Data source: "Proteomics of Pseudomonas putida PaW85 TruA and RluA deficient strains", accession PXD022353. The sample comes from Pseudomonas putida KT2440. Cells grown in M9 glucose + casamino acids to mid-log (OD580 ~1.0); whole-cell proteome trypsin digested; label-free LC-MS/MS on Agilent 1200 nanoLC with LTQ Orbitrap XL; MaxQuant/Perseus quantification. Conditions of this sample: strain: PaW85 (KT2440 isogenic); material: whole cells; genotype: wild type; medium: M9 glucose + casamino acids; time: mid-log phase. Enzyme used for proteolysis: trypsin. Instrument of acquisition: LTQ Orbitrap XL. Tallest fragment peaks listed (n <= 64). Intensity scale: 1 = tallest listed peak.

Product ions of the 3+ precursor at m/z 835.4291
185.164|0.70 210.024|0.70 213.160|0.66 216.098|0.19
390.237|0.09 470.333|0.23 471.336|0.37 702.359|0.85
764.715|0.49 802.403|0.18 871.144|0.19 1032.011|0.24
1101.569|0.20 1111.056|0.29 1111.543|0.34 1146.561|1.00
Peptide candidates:
1) VLASASTLDKDLRDGATGN[+0.9840]IDAATK (0.50)
2) anything else (0.50)
Measured neutral mass: 2503.265 Da
Annotated peaks: y4 (390.237); y14 2+ (702.359); y20 2+ (1032.011); y22 2+ +SA (1111.056); y23 2+ +A (1146.561); y23 3+ (764.715); b2 +VL (213.160); b11 (1101.569); a2 (185.164)